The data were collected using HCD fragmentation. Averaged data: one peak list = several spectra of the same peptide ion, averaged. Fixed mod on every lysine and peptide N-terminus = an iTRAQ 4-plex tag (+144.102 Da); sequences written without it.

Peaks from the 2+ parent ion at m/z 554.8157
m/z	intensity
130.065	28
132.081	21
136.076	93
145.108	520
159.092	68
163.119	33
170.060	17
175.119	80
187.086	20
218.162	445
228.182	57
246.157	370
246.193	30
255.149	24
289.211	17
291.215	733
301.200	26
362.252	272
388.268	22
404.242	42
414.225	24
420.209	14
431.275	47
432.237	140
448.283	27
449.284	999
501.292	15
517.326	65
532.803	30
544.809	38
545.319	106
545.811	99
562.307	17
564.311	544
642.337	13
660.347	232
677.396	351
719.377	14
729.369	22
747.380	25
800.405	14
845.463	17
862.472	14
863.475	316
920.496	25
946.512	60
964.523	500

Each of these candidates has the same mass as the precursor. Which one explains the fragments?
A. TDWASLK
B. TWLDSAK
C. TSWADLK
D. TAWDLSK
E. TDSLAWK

B
How many b and y ions match? 4 for A, 11 for B, 4 for C, 4 for D and 4 for E.

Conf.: 99%
Labelled peaks: 145.108 cleaved tag, 159.092 immonium W, 218.162 a(1), 246.157 b(1), 291.215 y(1), 362.252 y(2), 404.242 a(2), 414.225 b(2)-H2O, 431.275 y(3)-H2O, 432.237 b(2), 449.284 y(3), 517.326 a(3), 545.319 b(3), 545.811 precursor-H2O++, 564.311 y(4), 642.337 b(4)-H2O, 660.347 b(4), 677.396 y(5), 719.377 a(5), 729.369 b(5)-H2O, 747.380 b(5), 800.405 b(6)-H2O, 845.463 y(6)-H2O, 863.475 y(6)